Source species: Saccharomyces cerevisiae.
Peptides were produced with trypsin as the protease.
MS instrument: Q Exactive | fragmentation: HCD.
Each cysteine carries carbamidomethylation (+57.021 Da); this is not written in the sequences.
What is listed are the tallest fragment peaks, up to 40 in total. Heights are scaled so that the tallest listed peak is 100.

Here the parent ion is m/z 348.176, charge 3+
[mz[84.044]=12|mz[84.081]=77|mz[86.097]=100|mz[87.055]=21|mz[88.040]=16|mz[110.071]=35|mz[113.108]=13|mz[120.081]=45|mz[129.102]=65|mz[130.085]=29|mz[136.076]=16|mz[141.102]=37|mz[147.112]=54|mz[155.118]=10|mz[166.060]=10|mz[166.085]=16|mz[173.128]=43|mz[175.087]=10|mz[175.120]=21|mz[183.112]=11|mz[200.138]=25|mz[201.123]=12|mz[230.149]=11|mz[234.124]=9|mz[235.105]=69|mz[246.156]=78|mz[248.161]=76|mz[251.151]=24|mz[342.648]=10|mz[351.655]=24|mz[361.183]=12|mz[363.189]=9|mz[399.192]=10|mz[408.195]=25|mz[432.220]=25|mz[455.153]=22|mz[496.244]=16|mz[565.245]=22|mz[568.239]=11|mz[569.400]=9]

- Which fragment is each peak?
  147.112 (y1 +K), 248.161 (y2 +T), 363.189 (y3 +D), 565.245 (y5 +SD), 351.655 (y6(2+) +H), 408.195 (y7(2+) +L), 129.102 (y1-18), 130.085 (y1-17), 230.149 (y2-18), 342.648 (y6-18(2+)), 399.192 (y7-18(2+)), 87.055 (a1), 200.138 (a2), 455.153 (int HSDD), 84.081 (imm(K-17)), 86.097 (imm(L/I)), 88.040 (imm(D)), 110.071 (imm(H))

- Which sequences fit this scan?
  NLLHSDDTK
Match probability: 99%

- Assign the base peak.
  Identity of m/z 86.097: imm(L/I) - the immonium ion of leucine or isoleucine.

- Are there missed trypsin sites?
  Count: 0.

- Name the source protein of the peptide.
  Pentafunctional AROM polypeptide (ARO1, P08566), residues 446 to 454.

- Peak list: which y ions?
  y1, y2, y3, y5, y6 and y7.